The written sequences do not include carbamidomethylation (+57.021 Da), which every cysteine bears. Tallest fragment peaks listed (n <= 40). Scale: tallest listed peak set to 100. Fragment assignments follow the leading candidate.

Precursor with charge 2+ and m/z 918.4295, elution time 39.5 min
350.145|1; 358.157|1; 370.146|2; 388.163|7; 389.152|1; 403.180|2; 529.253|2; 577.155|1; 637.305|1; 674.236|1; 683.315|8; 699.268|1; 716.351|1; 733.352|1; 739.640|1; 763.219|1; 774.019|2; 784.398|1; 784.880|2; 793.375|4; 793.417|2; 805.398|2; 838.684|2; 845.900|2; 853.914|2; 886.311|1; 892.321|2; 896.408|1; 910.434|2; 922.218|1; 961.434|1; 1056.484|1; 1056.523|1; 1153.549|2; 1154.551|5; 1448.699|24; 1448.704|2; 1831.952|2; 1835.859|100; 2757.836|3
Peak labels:
  370.15 b3-H2O
  388.16 b3
  683.32 b6
  716.35 y13-NH3^2
  733.35 y6
  784.88 y14-NH3^2
  793.38 y14^2
  1056.48 y9
  1153.55 y10
  1448.70 y13
  1835.86 parent
Putative IDs:
1. YSHPPTPPPEQVRSDE - 90%
PTMs: none
Elemental formula: C80H118N22O28
Explained intensity: 64%
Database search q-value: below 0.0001

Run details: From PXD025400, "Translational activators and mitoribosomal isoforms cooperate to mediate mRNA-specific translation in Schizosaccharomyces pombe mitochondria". This one is from Schizosaccharomyces pombe 927. Recorded for this sample: material: mitochondria; extract: anti-cMyc immunoprecipitate. The digesting enzyme was trypsin. The peptides were measured on timsTOF Pro.